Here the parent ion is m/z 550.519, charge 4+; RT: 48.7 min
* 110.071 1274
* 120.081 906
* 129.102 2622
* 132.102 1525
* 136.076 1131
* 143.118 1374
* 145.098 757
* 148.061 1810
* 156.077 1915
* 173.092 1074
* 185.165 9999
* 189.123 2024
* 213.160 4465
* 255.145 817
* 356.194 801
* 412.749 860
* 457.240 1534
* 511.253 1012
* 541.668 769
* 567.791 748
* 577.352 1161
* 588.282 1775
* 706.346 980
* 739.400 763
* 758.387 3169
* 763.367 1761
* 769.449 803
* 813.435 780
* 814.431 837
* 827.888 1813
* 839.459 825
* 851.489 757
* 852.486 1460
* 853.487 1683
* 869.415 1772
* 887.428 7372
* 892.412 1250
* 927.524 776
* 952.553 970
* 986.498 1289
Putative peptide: GFRHIDSAHLYNNEEQVGL (0.90)
PTMs: none
Formula: C96H143N29O31
Calculated mass: 2198.0505 Da
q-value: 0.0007
Measured neutral mass: 2198.047 Da
Order not fixed by the main ion series: G1-H9, Y11-N12, Q16-V17
Fragment matches: [(189.123, "y2"), (827.888, "b14²⁺"), (763.367, "b13²⁺"), (132.102, "y1"), (110.071, "imm. H"), (892.412, "b15²⁺"), (136.076, "imm. Y"), (511.253, "b9²⁺"), (706.346, "b12²⁺"), (120.081, "imm. F"), (567.791, "b10²⁺")]

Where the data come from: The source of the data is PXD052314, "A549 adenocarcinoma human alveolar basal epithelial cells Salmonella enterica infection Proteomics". The study's record names Escherichia coli and Homo sapiens. Sample conditions: strain: A549; material: cells. The peptides were not produced by a protease digestion step. How were the spectra acquired? On Orbitrap Exploris 480, using HCD.